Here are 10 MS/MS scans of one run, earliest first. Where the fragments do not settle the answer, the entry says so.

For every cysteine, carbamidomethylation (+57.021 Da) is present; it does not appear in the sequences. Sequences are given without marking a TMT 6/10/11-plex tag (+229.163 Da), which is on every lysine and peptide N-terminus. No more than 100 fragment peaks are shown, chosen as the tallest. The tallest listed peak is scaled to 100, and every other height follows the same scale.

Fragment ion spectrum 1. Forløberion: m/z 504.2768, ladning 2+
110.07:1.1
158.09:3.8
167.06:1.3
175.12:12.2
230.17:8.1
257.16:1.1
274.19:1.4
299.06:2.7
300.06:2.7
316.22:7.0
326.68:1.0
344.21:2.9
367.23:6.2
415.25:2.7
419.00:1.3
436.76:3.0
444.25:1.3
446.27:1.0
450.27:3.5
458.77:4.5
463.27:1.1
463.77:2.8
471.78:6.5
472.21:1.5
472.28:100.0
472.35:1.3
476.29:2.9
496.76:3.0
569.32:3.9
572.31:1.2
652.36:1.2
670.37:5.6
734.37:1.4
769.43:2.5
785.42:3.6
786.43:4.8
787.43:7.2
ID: NAM(ox)ATVR
Chance of being right: 0.90
Formula: C38[13C]4H75N12[15N]O13S; Neutral mass: 1006.539 Da
Matched peaks:
  158.09 y1-NH3
  175.12 y1
  230.17 cleaved tag
  257.16 y2-NH3
  274.19 y2
  316.22 a1
  344.21 b1
  415.25 b2
  446.27 y4
  472.28 parent-CH4SO++
  569.32 b4-CH4SO
  670.37 b5-CH4SO
  734.37 b5

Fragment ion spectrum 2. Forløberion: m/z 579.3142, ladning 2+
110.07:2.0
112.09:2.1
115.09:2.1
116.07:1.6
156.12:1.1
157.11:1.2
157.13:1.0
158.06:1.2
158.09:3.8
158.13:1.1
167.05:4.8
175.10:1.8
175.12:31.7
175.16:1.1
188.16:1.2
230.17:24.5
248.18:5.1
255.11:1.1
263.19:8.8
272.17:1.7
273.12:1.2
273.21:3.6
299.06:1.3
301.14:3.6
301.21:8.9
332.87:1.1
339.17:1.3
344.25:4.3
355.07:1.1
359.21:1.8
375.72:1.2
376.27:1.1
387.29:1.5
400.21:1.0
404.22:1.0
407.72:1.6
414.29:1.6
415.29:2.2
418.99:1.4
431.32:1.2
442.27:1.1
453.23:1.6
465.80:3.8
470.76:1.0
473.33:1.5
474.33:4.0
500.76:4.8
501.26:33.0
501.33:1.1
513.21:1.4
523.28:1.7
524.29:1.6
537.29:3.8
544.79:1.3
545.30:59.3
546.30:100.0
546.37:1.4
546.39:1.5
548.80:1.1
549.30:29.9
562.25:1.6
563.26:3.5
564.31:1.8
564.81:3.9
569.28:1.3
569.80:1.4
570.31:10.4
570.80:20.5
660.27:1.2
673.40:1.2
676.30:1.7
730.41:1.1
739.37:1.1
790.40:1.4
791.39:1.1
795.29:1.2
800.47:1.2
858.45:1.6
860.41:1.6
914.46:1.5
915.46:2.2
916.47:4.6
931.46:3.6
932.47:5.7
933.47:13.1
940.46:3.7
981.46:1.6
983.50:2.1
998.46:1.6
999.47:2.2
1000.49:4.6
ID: no confident match
Neutral mass: 1156.614 Da

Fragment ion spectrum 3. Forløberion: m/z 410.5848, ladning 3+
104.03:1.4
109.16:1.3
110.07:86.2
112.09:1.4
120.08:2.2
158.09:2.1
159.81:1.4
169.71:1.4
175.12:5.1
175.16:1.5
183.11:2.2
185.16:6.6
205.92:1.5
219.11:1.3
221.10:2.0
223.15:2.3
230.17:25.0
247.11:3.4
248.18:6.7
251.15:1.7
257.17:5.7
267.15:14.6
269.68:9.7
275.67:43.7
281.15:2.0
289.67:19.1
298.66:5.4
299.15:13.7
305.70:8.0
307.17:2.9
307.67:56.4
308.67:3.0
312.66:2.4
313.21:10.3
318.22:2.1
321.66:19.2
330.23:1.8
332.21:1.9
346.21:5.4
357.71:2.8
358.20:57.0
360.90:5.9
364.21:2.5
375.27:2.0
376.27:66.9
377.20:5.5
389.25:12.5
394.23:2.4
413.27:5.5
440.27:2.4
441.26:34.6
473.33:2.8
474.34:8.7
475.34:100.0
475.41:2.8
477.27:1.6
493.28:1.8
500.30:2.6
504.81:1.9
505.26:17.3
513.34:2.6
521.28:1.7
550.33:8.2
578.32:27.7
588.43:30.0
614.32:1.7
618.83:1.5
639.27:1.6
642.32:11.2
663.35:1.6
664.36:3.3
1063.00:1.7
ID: unidentified
Neutral mass: 1228.733 Da

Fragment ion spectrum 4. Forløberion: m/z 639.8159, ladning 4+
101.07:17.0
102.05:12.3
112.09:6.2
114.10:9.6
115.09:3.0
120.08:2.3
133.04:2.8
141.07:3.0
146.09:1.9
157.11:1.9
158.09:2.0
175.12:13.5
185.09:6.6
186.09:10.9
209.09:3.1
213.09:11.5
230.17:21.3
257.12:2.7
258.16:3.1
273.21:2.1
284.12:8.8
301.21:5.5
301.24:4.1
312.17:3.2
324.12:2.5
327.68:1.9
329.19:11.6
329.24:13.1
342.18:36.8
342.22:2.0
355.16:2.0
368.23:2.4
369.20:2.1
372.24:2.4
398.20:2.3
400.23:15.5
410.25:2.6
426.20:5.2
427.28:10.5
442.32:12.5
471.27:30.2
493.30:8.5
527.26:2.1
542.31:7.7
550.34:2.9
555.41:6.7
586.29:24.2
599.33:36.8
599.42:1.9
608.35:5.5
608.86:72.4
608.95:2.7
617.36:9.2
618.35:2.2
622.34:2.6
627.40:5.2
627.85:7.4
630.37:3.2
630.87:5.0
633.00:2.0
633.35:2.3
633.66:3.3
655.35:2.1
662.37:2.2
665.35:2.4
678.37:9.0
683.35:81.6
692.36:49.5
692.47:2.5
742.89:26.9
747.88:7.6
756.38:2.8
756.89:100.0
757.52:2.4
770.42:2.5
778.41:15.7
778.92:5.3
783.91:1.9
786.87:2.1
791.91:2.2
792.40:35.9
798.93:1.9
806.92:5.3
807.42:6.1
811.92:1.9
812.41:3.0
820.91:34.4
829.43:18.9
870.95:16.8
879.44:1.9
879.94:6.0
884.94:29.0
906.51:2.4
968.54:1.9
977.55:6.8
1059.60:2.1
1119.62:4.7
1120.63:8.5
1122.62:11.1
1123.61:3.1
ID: none found
Neutral mass: 2555.234 Da

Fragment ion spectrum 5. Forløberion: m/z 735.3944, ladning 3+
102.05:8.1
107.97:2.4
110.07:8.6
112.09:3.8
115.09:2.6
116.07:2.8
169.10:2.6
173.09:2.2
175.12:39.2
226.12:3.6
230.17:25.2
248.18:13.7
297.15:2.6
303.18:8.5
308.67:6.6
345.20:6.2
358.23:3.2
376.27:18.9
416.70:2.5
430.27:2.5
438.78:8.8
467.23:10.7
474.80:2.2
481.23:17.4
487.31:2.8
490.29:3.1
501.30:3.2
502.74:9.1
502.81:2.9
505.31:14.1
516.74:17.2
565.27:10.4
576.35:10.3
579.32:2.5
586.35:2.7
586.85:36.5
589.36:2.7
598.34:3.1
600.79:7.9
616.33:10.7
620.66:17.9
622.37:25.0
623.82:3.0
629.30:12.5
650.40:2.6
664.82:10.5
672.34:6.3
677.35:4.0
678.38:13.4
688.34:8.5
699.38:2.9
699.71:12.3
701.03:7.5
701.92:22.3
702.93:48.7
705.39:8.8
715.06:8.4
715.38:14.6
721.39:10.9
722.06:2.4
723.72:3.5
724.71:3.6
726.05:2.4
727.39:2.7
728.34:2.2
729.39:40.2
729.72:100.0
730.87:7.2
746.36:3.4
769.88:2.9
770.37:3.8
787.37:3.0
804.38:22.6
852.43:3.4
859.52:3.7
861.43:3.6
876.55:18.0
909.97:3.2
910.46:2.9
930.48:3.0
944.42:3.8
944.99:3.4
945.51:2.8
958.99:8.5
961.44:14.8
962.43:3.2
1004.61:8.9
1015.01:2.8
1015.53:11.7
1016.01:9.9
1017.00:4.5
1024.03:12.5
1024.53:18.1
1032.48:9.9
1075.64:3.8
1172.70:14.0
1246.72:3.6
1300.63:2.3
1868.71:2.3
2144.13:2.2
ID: unknown
Neutral mass: 2203.161 Da

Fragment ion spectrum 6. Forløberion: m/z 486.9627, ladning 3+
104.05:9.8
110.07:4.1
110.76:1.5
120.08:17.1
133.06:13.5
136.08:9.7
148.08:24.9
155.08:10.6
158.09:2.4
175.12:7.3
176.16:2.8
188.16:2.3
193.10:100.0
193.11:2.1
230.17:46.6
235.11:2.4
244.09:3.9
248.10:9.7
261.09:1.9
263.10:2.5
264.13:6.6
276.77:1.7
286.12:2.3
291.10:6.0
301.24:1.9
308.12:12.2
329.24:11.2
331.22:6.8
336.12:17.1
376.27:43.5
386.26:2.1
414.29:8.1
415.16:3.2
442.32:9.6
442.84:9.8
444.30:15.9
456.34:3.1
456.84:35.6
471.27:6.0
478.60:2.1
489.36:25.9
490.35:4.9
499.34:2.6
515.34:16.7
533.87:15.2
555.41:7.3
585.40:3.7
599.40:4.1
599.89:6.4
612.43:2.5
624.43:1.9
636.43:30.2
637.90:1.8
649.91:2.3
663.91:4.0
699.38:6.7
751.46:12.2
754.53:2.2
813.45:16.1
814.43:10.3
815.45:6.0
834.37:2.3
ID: VILKPGMEN
Chance of being right: 0.90
Formula: C60[13C]8H117N13[15N]2O17S; Neutral mass: 1457.866 Da
Matched peaks:
  104.05 imm M
  133.06 y1
  230.17 cleaved tag
  244.09 y2-H2O
  301.24 a1
  329.24 b1
  442.32 b2
  456.84 b4++
  533.87 b6++
  555.41 b3
  599.40 b7++
  663.91 b8++

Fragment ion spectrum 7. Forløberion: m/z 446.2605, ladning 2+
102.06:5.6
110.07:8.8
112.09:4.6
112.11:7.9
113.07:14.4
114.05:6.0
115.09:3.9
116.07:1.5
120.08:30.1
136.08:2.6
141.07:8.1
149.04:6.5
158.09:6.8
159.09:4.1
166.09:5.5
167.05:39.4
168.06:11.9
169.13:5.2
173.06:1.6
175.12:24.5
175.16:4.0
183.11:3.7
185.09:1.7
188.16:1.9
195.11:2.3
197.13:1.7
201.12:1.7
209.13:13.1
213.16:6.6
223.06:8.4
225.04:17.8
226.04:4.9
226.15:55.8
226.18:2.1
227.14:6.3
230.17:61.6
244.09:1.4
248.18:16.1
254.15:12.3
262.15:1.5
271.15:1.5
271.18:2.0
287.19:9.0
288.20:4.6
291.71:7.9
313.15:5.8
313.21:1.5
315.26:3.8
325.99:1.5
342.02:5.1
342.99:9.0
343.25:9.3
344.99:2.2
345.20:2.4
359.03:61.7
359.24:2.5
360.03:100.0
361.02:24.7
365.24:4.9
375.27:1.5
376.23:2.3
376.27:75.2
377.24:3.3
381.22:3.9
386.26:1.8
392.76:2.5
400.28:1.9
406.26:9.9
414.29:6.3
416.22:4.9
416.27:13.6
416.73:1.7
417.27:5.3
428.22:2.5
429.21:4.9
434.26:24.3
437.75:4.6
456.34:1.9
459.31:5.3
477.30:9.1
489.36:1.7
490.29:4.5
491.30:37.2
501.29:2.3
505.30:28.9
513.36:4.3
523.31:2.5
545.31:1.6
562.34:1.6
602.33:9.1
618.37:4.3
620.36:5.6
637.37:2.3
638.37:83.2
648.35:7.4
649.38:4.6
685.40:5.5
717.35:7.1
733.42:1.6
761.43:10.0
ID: no peptide assigned
Neutral mass: 890.506 Da

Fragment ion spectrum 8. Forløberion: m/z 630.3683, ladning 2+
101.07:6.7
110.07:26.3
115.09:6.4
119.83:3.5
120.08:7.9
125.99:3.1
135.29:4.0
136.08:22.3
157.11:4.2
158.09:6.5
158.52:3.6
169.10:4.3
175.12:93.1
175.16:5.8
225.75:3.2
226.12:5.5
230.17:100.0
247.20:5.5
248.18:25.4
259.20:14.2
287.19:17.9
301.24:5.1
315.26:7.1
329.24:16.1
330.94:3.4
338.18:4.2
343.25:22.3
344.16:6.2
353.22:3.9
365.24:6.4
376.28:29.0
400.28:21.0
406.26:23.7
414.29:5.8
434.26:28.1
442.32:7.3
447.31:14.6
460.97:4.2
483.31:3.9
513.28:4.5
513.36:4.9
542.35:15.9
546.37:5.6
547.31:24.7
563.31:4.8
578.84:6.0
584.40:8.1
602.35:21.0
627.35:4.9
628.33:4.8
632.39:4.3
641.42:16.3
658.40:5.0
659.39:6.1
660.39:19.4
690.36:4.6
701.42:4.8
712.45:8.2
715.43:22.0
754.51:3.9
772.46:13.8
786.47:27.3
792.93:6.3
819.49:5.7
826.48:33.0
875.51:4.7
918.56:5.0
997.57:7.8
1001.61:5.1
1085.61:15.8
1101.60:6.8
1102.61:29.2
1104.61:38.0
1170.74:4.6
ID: GFPAIAIADR
Chance of being right: 0.80
Neutral mass: 1258.722 Da
Matched peaks:
  120.08 imm F
  157.11 y1-H2O
  158.09 y1-NH3
  175.12 y1
  230.17 cleaved tag
  259.20 a1
  287.19 b1
  344.16 y3-NH3
  353.22 internal PAIA
  406.26 a2
  434.26 b2
  602.35 b4
  715.43 b5
  786.47 b6
  826.48 y8
  1085.61 b9

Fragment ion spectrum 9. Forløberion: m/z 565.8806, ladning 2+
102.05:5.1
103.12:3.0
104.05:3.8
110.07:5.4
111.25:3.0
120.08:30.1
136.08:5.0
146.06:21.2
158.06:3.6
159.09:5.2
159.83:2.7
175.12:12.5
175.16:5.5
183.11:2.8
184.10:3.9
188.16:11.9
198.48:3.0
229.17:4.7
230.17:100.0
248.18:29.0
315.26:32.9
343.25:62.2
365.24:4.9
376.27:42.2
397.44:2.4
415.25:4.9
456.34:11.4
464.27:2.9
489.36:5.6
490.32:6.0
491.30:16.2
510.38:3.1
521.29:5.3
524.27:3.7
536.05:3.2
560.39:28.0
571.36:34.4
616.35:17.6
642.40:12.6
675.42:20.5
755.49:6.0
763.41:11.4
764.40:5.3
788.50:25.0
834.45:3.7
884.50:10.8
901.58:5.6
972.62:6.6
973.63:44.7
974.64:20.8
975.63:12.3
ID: unknown
Neutral mass: 1129.747 Da

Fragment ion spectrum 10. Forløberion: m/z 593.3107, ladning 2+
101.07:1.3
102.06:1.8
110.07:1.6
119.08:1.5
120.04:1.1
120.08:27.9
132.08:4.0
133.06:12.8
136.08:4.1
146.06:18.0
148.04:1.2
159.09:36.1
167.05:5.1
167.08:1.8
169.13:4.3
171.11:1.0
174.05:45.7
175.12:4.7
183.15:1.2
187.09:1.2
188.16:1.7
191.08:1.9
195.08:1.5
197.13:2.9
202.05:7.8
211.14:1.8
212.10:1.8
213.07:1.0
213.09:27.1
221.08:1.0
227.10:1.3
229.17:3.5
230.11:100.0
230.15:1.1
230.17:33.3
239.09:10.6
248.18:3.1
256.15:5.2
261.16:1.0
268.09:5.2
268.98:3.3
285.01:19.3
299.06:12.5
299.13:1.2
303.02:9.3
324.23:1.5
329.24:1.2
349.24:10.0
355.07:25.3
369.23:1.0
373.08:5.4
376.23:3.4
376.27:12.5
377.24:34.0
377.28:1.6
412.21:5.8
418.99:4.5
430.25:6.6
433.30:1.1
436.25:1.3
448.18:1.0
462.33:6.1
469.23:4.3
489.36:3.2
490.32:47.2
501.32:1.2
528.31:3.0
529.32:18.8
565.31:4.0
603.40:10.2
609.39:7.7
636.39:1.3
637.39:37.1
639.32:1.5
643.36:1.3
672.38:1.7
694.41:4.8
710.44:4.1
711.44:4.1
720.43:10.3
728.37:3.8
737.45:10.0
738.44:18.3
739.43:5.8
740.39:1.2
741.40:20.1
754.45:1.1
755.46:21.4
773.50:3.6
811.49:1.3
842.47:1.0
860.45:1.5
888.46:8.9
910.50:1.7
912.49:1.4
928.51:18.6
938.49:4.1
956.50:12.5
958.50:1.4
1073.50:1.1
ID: no peptide assigned
Neutral mass: 1184.607 Da

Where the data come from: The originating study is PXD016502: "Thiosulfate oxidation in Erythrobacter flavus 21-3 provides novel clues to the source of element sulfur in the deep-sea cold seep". Sample organism: Qipengyuania flava. The sample: strain: 21-3; genome: CP032228; material: cells; genotype: wild type; medium: 2216E marine broth in artificial seawater. Peptides were produced with trypsin as the protease. Fragmentation by HCD; spectra measured on Q Exactive Plus.